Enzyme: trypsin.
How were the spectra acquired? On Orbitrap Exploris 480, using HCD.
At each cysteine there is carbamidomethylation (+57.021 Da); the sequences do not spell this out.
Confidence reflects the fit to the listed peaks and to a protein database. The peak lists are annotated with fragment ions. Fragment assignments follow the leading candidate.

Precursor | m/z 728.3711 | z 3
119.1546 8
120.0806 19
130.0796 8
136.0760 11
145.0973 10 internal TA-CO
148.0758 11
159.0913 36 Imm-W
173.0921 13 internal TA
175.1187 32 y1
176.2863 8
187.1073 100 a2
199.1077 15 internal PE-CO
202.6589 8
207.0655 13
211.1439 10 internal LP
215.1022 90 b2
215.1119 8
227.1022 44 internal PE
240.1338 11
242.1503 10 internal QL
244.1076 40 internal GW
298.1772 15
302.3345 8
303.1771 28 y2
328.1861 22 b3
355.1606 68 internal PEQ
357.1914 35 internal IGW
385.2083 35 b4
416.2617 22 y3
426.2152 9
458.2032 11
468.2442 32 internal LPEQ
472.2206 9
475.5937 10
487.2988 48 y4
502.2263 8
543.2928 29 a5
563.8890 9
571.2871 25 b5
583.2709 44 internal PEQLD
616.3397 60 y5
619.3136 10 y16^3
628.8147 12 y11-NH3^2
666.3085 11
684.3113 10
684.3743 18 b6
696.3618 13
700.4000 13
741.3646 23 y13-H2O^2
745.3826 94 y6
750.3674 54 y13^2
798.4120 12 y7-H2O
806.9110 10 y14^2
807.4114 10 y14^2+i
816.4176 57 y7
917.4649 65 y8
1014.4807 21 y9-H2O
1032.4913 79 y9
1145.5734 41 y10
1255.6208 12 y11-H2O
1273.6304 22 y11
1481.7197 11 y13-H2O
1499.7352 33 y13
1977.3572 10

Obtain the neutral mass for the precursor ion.
By the relation M = (m/z − 1.00728) × 3, M is 2182.091 Da.

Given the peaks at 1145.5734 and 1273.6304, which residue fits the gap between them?
Here the gap is 128.0570, a match for glutamine (Q) with its residue mass of 128.0586.

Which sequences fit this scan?
DVIGWLPEQLDTAEEALQR, near certain